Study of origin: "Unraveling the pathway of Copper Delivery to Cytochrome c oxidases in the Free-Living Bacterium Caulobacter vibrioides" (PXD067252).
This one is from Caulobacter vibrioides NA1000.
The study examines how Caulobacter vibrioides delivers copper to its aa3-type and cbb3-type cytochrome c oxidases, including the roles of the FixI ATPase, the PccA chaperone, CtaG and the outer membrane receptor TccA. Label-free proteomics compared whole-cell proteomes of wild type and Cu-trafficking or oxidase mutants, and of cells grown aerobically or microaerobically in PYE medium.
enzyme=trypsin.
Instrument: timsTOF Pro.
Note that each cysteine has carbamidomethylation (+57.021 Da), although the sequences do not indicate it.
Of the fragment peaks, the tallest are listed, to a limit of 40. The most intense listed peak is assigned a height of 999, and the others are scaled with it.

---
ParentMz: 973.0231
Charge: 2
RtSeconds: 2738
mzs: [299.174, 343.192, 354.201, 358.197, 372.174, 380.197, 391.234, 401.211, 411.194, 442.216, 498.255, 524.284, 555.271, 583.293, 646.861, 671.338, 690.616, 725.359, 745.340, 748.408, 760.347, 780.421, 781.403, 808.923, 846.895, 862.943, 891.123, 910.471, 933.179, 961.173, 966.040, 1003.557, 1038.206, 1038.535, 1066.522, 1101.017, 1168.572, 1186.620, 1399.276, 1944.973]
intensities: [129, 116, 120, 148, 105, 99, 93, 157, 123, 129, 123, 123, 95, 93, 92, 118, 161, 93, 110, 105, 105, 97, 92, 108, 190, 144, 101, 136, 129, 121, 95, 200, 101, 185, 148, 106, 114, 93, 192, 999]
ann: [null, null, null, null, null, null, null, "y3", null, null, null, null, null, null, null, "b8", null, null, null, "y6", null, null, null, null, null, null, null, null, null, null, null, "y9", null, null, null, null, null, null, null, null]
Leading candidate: TIAEGAGAASLAALLAYPER
ID confidence: low, 60%
Other possibilities: none close